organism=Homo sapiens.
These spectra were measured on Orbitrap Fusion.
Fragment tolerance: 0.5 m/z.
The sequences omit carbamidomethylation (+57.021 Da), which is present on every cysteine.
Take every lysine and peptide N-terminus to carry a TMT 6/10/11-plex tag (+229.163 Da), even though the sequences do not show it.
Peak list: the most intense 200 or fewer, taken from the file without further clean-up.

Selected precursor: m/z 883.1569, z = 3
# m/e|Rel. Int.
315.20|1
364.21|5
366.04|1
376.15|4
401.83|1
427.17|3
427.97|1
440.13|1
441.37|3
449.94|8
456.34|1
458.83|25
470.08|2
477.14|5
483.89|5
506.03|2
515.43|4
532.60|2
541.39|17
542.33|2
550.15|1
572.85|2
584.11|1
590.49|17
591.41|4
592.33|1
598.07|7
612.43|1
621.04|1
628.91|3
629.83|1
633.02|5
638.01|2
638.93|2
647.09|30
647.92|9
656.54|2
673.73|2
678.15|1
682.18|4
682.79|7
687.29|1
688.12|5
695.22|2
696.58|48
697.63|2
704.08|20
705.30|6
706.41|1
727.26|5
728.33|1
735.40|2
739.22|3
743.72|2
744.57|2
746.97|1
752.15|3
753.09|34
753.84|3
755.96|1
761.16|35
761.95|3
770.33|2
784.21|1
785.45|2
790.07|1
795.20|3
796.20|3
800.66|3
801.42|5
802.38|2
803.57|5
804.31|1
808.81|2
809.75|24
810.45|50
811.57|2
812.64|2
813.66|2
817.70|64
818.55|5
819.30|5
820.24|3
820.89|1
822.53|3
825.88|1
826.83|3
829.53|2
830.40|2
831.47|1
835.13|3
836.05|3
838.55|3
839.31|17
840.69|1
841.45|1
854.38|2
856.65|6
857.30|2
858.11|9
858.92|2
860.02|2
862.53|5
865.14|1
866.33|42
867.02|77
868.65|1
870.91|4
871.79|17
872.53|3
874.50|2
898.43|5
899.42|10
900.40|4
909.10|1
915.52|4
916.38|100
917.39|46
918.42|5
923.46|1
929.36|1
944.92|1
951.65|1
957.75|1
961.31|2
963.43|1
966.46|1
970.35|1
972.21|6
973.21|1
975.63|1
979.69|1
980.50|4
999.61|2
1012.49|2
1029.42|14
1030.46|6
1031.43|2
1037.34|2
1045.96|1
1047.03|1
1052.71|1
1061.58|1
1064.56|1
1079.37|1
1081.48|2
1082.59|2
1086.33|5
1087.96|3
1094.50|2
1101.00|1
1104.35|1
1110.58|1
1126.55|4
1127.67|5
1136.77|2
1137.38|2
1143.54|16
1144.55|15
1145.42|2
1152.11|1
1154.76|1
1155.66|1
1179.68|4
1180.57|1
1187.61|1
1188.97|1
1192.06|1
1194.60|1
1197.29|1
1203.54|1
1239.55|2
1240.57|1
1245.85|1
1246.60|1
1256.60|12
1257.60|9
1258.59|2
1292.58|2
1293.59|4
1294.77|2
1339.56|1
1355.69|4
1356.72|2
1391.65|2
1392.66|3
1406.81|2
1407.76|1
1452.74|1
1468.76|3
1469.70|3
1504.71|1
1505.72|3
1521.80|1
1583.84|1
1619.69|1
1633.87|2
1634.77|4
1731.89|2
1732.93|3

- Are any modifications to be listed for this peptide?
  Modified: yes (phosphorylation on S6).

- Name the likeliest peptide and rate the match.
  LIRDGS[+79.9663]IDLVINLPNNNTK
Match confidence: 0.99

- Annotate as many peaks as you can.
  376.15: y1, 427.17: b6-H3PO4^2+, 458.83: y6^2+, 477.14: y2, 483.89: b7-H3PO4^2+, 541.39: b8-H3PO4^2+, 590.49: b8^2+, 628.91: y9^2+, 647.09: b9^2+, 696.58: b10^2+, 704.08: b11-H3PO4^2+, 727.26: b4, 728.33: b4 M+1, 753.09: b11^2+, 761.16: b12-H3PO4^2+, 809.75: b12^2+, 817.70: b13-H3PO4^2+, 819.30: y5, 820.24: y5 M+1, 866.33: b13^2+ or b14-H3PO4^2+, 898.43: y6-H2O, 899.42: y6-NH3, 900.40: y6-NH3 M+1, 916.38: y6, 917.39: y6 M+1, 1012.49: y7-NH3, 1029.42: y7, 1030.46: y7 M+1, 1126.55: y8-NH3, 1143.54: y8, 1179.68: b8, 1180.57: b8 M+1, 1256.60: y9, 1257.60: y9 M+1, 1293.59: b10-H3PO4, 1294.77: b10-H3PO4 M+1, 1355.69: y10, 1356.72: y10 M+1, 1391.65: b10, 1468.76: y11, 1469.70: y11 M+1, 1731.89: b13, 1732.93: b13 M+1